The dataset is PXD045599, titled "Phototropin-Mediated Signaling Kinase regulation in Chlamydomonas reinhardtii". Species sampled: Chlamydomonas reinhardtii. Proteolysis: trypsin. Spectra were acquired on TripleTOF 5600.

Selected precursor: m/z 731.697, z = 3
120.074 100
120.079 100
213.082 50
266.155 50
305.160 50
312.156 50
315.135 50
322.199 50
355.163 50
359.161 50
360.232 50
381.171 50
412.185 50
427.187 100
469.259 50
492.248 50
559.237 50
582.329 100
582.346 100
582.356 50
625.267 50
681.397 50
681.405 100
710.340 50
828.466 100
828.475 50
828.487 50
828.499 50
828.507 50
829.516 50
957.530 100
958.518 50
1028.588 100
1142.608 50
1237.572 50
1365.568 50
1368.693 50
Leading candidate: EAPTPDVDPENAEFVIFFR (strong, 90%)
Mods: none
Chemical formula: C101H145N23O32
Monoisotopic mass: 2192.0426 Da
Share of listed intensity explained: 46%
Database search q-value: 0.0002
Taxon: Chlamydomonas reinhardtii
Measured neutral mass: 2192.069 Da
Fragment assignments:
| m/z | ion |
|---|---|
| 469.26 | y_3 |
| 582.35 | y_4 |
| 681.41 | y_5 |
| 828.48 | y_6 |
| 957.53 | y_7 |
| 1142.61 | y_9 |
| 1368.69 | y_11 |
| 710.34 | b_7 |
| 1365.57 | b_13 |
| 305.16 | y_2-NH3 |
| 381.17 | b_4-H2O |
| 312.16 | internal PDV |
| 360.23 | internal FVI |
| 412.19 | internal PENA |
| 427.19 | internal PDVD |
| 120.08 | F immonium |